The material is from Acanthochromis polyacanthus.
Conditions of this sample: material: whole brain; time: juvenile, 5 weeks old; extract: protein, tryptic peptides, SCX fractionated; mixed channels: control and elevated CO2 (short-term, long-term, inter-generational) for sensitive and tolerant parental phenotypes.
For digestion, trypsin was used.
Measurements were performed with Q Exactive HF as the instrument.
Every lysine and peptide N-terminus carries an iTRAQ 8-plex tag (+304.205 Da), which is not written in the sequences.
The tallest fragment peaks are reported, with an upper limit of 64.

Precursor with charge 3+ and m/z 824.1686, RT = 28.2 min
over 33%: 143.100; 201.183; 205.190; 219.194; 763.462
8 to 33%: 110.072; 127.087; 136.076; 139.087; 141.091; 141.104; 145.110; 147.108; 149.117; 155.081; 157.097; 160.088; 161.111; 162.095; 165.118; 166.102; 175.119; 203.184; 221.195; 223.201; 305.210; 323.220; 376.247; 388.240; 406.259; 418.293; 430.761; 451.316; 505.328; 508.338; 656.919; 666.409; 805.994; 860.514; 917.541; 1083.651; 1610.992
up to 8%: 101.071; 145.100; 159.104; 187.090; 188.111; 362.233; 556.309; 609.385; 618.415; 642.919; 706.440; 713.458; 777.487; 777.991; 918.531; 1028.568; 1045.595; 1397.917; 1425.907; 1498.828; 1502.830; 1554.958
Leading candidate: TVLQRPLSLIQGPPGTGK
Confidence: high
Close rivals: none
Molecular formula: C97[13C]14H192N30[15N]2O30
Precursor mass error: -2.1 ppm
Residues the ladder does not order: Q4-L9
Annotated peaks: 451.316 -> y1 | 508.338 -> y2 | 609.385 -> y3 | 666.409 -> y4 | 763.462 -> y5 | 860.514 -> y6 | 430.761 -> y6^2 | 917.541 -> y7 | 1045.595 -> y8 | 406.259 -> b1 | 505.328 -> b2 | 618.415 -> b3 | 656.919 -> b9^2 | 1425.907 -> b10 | 713.458 -> b10^2 | 777.487 -> b11^2 | 1610.992 -> b12 | 805.994 -> b12^2 | 1028.568 -> y8-NH3 | 918.531 -> y15-NH3^2 | 1397.917 -> a10 | 101.071 -> imm. Q | 305.210 -> intact tag | 777.991 -> b11^2 iso1